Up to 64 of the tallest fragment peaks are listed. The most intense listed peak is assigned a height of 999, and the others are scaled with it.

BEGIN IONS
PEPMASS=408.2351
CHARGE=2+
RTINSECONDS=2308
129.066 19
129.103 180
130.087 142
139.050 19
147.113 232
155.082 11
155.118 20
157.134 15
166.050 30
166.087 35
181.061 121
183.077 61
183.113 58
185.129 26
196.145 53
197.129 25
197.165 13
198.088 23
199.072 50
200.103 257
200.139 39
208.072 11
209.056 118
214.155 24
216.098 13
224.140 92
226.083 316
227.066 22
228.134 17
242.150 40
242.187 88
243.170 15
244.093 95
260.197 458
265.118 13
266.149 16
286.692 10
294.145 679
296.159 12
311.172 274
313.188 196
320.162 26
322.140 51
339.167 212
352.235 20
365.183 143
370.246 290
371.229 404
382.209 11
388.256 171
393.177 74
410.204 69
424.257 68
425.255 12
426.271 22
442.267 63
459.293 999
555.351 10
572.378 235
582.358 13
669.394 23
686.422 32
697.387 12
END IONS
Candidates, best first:
  ENIAQLK, probability 0.99
Calculated mass: 814.4549 Da; Matched intensity: 68%; Cleavages seen: 6 of 6; Observed mass: 814.456 Da
Explained peaks:
459.293	y4+
260.197	y2+
371.229	y3-NH3+
226.083	b2-H2O+
370.246	y3-H2O+
200.103	int. AQ
572.378	y5+
147.113	y1+
339.167	b3-H2O+
313.188	int. IAQ
129.103	y1-H2O+
388.256	y3+
130.087	y1-NH3+
244.093	b2+
242.187	y2-H2O+
410.204	b4-H2O+
442.267	y4-NH3+
242.150	int. QL
200.139	int. NI-CO
686.422	y6+
185.129	int. IA
214.155	int. QL-CO
669.394	y6-NH3+
426.271	int. IAQL
227.066	b2-NH3+
228.134	int. NI
157.134	int. IA-CO
243.170	y2-NH3+
216.098	a2+
555.351	y5-NH3+
286.692	y5++

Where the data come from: The sample material stems from Homo sapiens. Spectra were acquired by HCD fragmentation.